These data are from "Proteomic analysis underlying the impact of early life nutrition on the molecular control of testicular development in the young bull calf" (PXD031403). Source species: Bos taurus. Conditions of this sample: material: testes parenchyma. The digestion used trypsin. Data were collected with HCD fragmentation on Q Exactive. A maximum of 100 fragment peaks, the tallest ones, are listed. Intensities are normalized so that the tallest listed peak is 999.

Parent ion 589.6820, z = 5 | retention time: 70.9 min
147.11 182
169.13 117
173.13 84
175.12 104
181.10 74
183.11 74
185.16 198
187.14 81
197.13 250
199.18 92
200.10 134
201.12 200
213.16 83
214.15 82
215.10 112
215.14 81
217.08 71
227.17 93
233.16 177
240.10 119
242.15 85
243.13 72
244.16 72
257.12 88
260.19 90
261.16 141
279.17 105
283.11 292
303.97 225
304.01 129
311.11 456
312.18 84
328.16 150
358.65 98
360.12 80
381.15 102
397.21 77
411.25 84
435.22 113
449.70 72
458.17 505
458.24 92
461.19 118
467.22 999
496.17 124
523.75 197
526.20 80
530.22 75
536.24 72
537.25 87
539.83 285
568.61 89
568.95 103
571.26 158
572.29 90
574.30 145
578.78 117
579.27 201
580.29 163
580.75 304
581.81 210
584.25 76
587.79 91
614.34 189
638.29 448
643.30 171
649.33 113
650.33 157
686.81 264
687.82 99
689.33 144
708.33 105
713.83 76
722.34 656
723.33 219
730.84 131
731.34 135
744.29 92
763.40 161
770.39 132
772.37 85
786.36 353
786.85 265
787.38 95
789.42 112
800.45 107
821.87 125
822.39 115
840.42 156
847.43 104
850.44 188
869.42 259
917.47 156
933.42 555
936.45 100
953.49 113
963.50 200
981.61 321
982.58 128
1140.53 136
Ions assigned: 175.12 [y1]; 312.18 [y2]; 411.25 [y3]; 574.30 [y4]; 689.33 [y5]; 933.42 [y7]; 467.22 [y7^2+]; 523.75 [y8^2+]; 587.79 [y9^2+]; 381.15 [b3]; 496.17 [b4]; 744.29 [b6]; 638.29 [b10^2+]; 686.81 [b11^2+]; 722.34 [b12^2+]; 786.36 [b13^2+]; 821.87 [b14^2+]; 772.37 [y6-CH4SO]; 435.22 [y7-CH4SO^2+]; 578.78 [y9-H2O^2+]; 579.27 [y9-NH3^2+]; 643.30 [y10-NH3^2+]; 713.83 [b12-NH3^2+]; 328.16 [internal-QAQ]; 360.12 [internal-PM(+15.99)D]
Top candidate: DQHDTFFLRDPAQAQQLPM(+15.99)DYVHR
Estimated confidence: almost certain, 99%
Theoretical neutral mass: 2943.3722 Da
Bonds covered: 16 of 23
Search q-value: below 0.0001
Protein match: Phenylalanine--tRNA ligase alpha subunit (FARSA, A7MBD4)
Position in protein: 272-295
Order not shown by the fragments: D1-H3, T5-F6, F7-D10, P18-M19